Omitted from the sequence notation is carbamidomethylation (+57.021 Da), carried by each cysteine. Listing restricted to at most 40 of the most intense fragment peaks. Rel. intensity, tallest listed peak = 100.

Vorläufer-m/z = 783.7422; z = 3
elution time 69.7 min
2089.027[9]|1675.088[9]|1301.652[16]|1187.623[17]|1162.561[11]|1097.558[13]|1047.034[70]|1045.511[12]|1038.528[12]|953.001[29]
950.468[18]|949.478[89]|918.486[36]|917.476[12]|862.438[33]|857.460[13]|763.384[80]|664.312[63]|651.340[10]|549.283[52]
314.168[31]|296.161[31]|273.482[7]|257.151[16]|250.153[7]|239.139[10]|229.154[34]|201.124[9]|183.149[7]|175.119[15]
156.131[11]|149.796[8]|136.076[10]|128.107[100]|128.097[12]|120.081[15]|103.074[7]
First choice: [+42.0106]-LTGMAFRVPTANVSVVDLTCR
Reliability: favoured
Other possibilities: n/a
Fragment ions: a(1) = 128.107 | y(8) = 949.478 | y(6) = 763.384 | y(19)(2+) = 1047.034 | y(5) = 664.312 | y(4) = 549.283 | b(8) = 918.486 | a(2) = 229.154 | y(7) = 862.438 | b(3) = 314.168 | b(3)-H2O = 296.161 | y(17)(2+) = 953.001 | b(11) = 1187.623 | b(2) = 257.151 | b(12) = 1301.652 | y(1) = 175.119 | imm F = 120.081 | y(20)(2+) = 1097.558 | y(19)-NH3(2+) = 1038.528 | y(16)(2+) = 917.476 | b(12)(2+) = 651.340 | b(2)-H2O = 239.139

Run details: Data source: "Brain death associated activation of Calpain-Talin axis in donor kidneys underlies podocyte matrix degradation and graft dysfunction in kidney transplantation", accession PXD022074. The sample under study is from Homo sapiens. Sample conditions: run type: fraction series; material: kidney cortex biopsy, pooled; fraction: gel slice 16. enzyme=trypsin. Spectra were acquired on Q Exactive HF.